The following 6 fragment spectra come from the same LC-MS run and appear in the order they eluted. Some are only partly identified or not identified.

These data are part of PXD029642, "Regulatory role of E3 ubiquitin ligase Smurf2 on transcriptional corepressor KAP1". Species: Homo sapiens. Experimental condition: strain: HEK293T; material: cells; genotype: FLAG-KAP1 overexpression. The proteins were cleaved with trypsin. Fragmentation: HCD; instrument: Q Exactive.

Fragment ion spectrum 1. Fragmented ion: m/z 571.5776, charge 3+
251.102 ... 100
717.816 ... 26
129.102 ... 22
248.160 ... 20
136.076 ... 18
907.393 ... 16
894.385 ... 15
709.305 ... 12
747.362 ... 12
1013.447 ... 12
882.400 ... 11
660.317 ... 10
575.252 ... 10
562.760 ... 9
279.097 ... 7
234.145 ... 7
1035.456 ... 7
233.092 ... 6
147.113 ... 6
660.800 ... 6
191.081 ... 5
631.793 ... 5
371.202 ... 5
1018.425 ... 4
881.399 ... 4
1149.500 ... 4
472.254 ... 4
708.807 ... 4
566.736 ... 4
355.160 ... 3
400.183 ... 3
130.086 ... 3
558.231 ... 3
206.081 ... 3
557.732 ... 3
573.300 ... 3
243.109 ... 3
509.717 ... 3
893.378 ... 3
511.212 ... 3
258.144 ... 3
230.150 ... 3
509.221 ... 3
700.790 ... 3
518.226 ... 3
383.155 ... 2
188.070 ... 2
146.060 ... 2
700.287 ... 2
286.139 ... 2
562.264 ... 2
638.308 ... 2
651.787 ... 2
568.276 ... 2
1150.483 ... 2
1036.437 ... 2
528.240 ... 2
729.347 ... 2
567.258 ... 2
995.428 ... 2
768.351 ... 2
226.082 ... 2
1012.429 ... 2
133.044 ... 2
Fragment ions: 147.113 = y1 | 234.145 = y2 | 371.202 = y3 | 472.254 = y4 | 573.300 = y5 | 747.362 = y7 | 907.393 = y8 | 1035.456 = y9 | 518.226 = y9++ | 1149.500 = y10 | 575.252 = y10++ | 631.793 = y11++ | 717.816 = y13++ | 279.097 = b2 | 129.102 = y1-H2O | 130.086 = y1-NH3 | 729.347 = y7-H2O | 1018.425 = y9-NH3 | 509.221 = y9-H2O++ | 509.717 = y9-NH3++ | 566.736 = y10-NH3++ | 651.787 = y12-NH3++ | 708.807 = y13-H2O++ | 709.305 = y13-NH3++ | 251.102 = a2 | 243.109 = NQ internal | 286.139 = N[+0.9840]GL internal | 400.183 = N[+0.9840]GLN internal | 133.044 = immonium C(cam) | 136.076 = immonium Y
Top hit: DYN[+0.9840]GLNQC[+57.0215]SSTTHSK (high, 85%)
Formula: C68H105N21O29S
Monoisotopic mass: 1711.7108 Da
Order taken from the database: D1-Y2, N3-G4

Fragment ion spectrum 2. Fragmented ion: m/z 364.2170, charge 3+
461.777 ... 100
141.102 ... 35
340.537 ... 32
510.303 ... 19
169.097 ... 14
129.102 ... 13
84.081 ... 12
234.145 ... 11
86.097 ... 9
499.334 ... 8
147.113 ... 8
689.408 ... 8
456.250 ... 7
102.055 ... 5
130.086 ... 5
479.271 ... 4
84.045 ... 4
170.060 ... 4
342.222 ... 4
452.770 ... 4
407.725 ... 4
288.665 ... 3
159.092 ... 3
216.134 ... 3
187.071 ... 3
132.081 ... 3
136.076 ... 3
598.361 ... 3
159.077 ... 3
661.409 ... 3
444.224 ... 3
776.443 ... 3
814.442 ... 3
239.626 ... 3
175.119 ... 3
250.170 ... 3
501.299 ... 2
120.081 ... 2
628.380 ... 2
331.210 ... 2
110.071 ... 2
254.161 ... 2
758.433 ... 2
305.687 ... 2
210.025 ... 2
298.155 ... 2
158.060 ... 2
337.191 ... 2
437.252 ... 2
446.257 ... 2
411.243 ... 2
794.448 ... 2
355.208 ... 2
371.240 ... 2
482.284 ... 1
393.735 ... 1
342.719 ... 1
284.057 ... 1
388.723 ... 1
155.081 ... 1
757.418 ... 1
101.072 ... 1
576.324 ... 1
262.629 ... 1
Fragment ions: 147.113 = y1 | 234.145 = y2 | 501.299 = y5 | 598.361 = y6 | 461.777 = y9++ | 510.303 = y10++ | 340.537 = y10+++ | 169.097 = b2 | 129.102 = y1-H2O | 130.086 = y1-NH3 | 216.134 = y2-H2O | 452.770 = y9-H2O++ | 141.102 = a2 | 155.081 = PG internal | 254.161 = PR internal | 479.271 = PRAPG internal | 576.324 = PPRAPG internal | 84.081 = immonium K-NH3 | 86.097 = immonium L/I
Top hit: APPRAPGPLSK (very high, 99%)
Formula: C49H83N15O13
Monoisotopic mass: 1089.6295 Da
Termini: one end was not made by the enzyme
Order taken from the database: P3-A5, G7-L9

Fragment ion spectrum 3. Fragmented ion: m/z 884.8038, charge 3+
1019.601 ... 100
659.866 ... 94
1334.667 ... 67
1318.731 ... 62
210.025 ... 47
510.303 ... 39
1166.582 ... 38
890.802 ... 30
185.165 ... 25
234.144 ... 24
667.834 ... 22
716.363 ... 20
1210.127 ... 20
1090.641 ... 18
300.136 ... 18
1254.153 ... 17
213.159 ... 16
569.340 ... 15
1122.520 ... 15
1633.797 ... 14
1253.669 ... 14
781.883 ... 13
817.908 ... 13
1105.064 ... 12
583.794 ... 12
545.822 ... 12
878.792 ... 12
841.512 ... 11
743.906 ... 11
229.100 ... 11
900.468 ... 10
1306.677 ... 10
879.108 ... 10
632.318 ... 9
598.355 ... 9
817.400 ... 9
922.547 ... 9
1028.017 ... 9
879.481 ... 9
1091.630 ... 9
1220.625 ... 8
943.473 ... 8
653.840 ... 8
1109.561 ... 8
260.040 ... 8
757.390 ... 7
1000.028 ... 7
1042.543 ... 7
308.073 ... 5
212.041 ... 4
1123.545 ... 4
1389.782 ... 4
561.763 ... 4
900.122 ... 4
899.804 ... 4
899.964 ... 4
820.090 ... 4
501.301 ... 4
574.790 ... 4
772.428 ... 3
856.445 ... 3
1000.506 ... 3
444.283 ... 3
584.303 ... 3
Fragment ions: 234.144 = y2 | 444.283 = y4 | 501.301 = y5 | 598.355 = y6 | 922.547 = y9 | 1019.601 = y10 | 510.303 = y10++ | 1090.641 = y11 | 545.822 = y11++ | 1318.731 = y13 | 659.866 = y13++ | 1389.782 = y14 | 743.906 = y15++ | 772.428 = y16++ | 1042.543 = y22++ | 1220.625 = y25++ | 213.159 = b2 | 569.340 = b5 | 1109.561 = b11 | 1166.582 = b12 | 583.794 = b12++ | 632.318 = b13++ | 1334.667 = b14 | 667.834 = b14++ | 716.363 = b15++ | 781.883 = b16++ | 1633.797 = b17 | 817.400 = b17++ | 1028.017 = b21++ | 1105.064 = b23++ | 1210.127 = b25++ | 574.790 = b12-H2O++ | 185.165 = a2 | 1306.677 = a14 | 878.792 = p-H2O+++ | 229.100 = PM internal | 300.136 = APM internal | 817.908 = b17++ iso1
Top hit: IVAERPGTN[-17.0265]STGPAPMAPPRAPGPLSK (moderate, 65%)

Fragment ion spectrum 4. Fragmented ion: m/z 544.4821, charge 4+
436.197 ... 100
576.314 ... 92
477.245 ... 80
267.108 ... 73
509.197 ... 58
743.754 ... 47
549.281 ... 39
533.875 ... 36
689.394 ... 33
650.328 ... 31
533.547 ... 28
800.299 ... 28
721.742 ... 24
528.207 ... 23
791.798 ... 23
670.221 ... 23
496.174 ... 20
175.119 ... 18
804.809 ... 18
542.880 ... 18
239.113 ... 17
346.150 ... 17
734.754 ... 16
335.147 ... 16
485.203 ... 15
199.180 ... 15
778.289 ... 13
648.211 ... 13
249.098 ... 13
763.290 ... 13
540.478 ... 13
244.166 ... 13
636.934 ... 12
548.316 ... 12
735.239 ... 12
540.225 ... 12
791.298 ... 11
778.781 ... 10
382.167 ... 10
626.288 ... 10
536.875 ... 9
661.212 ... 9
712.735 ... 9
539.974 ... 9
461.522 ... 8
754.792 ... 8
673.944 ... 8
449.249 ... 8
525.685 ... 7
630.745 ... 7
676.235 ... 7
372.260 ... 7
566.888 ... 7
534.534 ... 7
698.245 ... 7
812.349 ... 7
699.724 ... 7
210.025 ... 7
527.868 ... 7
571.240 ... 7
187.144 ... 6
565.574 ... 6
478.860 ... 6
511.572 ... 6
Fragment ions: 175.119 = y1 | 335.147 = y2 | 436.197 = y3 | 549.281 = y4 | 650.328 = y5 | 525.685 = y8++ | 670.221 = y10++ | 743.754 = y11++ | 800.299 = y12++ | 267.108 = b2 | 477.245 = b4 | 576.314 = b5 | 689.394 = b6 | 763.290 = b12++ | 661.212 = y10-H2O++ | 734.754 = y11-H2O++ | 735.239 = y11-NH3++ | 791.298 = y12-H2O++ | 791.798 = y12-NH3++ | 249.098 = b2-H2O | 346.150 = b3-H2O | 804.809 = b13-H2O++ | 239.113 = a2 | 449.249 = a4 | 548.316 = a5 | 539.974 = p-H2O++++ | 540.225 = p-NH3++++ | 540.478 = p-NH3++++ iso1
Top hit: HEPLVLFC[+57.0215]ESC[+57.0215]DTLTC[+57.0215]R, carrying a potassium ion in place of a proton (+37.956 Da) at an undetermined site (high, 90%)

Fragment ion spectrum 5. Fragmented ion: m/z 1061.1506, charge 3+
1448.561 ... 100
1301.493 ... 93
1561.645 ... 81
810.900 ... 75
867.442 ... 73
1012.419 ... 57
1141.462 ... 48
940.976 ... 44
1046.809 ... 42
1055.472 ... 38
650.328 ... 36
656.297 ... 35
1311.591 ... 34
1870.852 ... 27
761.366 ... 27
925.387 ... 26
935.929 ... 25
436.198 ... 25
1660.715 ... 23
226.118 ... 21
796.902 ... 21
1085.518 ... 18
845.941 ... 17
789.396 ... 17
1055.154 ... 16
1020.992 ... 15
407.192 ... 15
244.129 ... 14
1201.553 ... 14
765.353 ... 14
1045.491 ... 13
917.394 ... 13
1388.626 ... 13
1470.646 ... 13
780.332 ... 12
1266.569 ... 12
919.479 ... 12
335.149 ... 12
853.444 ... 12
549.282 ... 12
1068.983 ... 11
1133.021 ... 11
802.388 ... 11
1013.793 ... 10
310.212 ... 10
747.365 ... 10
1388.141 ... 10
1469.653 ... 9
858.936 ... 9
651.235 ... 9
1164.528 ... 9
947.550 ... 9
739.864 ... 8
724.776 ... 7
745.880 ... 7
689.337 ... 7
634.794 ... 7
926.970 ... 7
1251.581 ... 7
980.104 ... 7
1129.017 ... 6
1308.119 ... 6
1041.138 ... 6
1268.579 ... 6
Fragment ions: 335.149 = y2 | 436.198 = y3 | 549.282 = y4 | 650.328 = y5 | 765.353 = y6 | 925.387 = y7 | 1012.419 = y8 | 1141.462 = y9 | 1301.493 = y10 | 1448.561 = y11 | 724.776 = y11++ | 1561.645 = y12 | 1660.715 = y13 | 1870.852 = y15 | 935.929 = y15++ | 1068.983 = y17++ | 1133.021 = y18++ | 1201.553 = y19++ | 1308.119 = y21++ | 1388.141 = y22++ | 1469.653 = y23++ | 980.104 = y23+++ | 244.129 = b2 | 407.192 = b3 | 780.332 = b6 | 917.394 = b7 | 1045.491 = b8 | 1311.591 = b10 | 656.297 = b10++ | 761.366 = b12++ | 810.900 = b13++ | 867.442 = b14++ | 940.976 = b15++ | 1020.992 = b16++ | 1085.518 = b17++ | 1266.569 = b20++ | 226.118 = b2-H2O | 1164.528 = b9-H2O | 802.388 = b13-NH3++ | 858.936 = b14-NH3++ | 1055.154 = p-H2O+++ | 1055.472 = p-NH3+++ | 310.212 = PLV internal
Top hit: [+43.0058]-TVYC[+57.0215]NVHKHEPLVLFC[+57.0215]ESC[+57.0215]DTLTC[+57.0215]R (moderate, 80%)

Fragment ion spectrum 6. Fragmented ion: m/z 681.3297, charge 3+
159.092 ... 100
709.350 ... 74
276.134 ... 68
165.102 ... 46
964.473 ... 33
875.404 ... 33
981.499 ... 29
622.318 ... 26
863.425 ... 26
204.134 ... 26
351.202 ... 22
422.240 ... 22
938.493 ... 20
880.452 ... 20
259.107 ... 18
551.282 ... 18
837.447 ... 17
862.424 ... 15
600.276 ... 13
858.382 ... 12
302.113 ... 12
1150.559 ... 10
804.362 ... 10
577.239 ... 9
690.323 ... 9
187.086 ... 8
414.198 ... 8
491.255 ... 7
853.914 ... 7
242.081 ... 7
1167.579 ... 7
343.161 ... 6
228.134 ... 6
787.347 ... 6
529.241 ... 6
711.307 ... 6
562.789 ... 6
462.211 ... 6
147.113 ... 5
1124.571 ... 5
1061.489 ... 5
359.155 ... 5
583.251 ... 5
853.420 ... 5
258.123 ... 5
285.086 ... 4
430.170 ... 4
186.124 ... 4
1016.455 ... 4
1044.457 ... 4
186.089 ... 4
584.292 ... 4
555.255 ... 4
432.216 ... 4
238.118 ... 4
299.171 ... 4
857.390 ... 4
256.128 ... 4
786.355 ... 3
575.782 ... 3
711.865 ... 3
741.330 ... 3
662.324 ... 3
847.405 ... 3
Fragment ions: 147.113 = y1 | 204.134 = y2 | 351.202 = y3 | 422.240 = y4 | 551.282 = y5 | 622.318 = y6 | 709.350 = y7 | 880.452 = y8 | 981.499 = y9 | 491.255 = y9++ | 1167.579 = y10 | 584.292 = y10++ | 276.134 = b2 | 462.211 = b3 | 577.239 = b4 | 690.323 = b5 | 804.362 = b6 | 875.404 = b7 | 1061.489 = b8 | 186.124 = y2-H2O | 863.425 = y8-NH3 | 432.216 = y8-NH3++ | 964.473 = y9-NH3 | 1150.559 = y10-NH3 | 575.782 = y10-NH3++ | 258.123 = b2-H2O | 259.107 = b2-NH3 | 786.355 = b6-H2O | 787.347 = b6-NH3 | 857.390 = b7-H2O | 858.382 = b7-NH3 | 1044.457 = b8-NH3 | 847.405 = a7 | 228.134 = LN internal | 299.171 = LNA internal | 302.113 = WD internal | 343.161 = DLN internal | 359.155 = SAEA internal | 414.198 = DLNA internal | 430.170 = QWD internal | 529.241 = WDLN internal | 159.092 = immonium W
Top hit: FQWDLNAWTK[+43.0058]SAEAFGK (high, 90%)
Formula: C95H132N24O27
Monoisotopic mass: 2040.9694 Da
Order taken from the database: F1-Q2